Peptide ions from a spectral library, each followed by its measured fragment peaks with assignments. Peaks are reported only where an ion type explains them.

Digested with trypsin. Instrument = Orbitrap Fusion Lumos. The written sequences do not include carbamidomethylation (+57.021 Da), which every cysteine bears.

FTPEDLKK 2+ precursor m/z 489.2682
<peaks>
120.081(57) <immonium F>
129.102(15) <y1-H2O>
147.113(5) <y1>
221.128(40) <a2>
227.103(3) <internal PE>
249.123(12) <b2>
275.207(4) <y2>
342.129(14) <internal PED>
388.290(6) <y3>
455.213(9) <internal PEDL>
503.321(6) <y4>
583.307(7) <internal PEDLK>
632.361(7) <y5>
711.403(8) <y6-H2O>
729.413(100) <y6>
830.465(3) <y7>
</peaks>
Confidence in the match: confident

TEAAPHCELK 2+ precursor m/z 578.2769
<peaks>
129.102(4) <y1-H2O>
130.086(4) <y1-NH3>
133.043(4) <immonium C(cam)>
147.112(6) <y1>
203.102(37) <a2>
231.097(51) <b2>
235.119(9) <internal PH>
260.196(8) <y2>
284.122(4) <b3-H2O>
302.134(42) <b3>
343.665(3) <y5^2+>
373.170(3) <b4>
395.147(3) <internal PHC>
524.191(9) <internal PHCE>
540.223(3) <internal HCEL>
549.269(18) <y4>
637.275(13) <internal PHCEL>
686.327(15) <y5>
765.366(6) <y6-H2O>
783.380(100) <y6>
854.419(20) <y7>
896.350(5) <b8>
925.453(41) <y8>
1036.485(7) <y9-H2O>
1054.495(3) <y9>
</peaks>
Confidence in the match: confident

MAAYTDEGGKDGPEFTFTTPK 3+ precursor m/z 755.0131
<peaks>
104.053(34) <immonium M>
120.081(14) <immonium F>
129.102(34) <y1-H2O>
136.076(44) <immonium Y>
147.113(14) <y1>
175.090(89) <a2>
186.123(11) <internal GK>
203.085(91) <b2>
207.112(27) <internal AY-CO>
226.155(17) <y2-H2O>
235.107(13) <internal AY>
244.165(100) <y2>
274.121(88) <b3>
345.213(23) <y3>
446.261(11) <y4>
593.329(14) <y5>
694.377(19) <y6>
841.445(16) <y7>
1124.558(44) <y10>
1239.588(45) <y11>
1424.706(14) <y13>
1481.727(37) <y14>
1592.753(20) <y15-H2O>
1610.766(37) <y15>
1725.794(36) <y16>
1808.830(13) <y17-H2O>
1826.840(63) <y17>
1989.900(37) <y18>
2042.929(11) <y19-H2O>
2060.939(40) <y19>
</peaks>
Confidence in the match: confident

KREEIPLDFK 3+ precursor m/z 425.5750
<peaks>
120.081(14) <immonium F>
129.102(20) <y1-H2O>
130.086(9) <y1-NH3>
147.113(20) <y1>
276.169(5) <y2-H2O>
294.180(56) <y2>
326.170(48) <internal PLD>
409.208(16) <y3>
473.238(6) <internal PLDF>
515.292(14) <a4>
522.291(17) <y4>
526.261(48) <b4-NH3>
543.288(65) <b4>
619.343(57) <y5>
628.376(100) <a5>
639.343(14) <b5-NH3>
656.372(26) <b5>
725.427(9) <a6>
753.425(6) <b6>
</peaks>
Confidence in the match: confident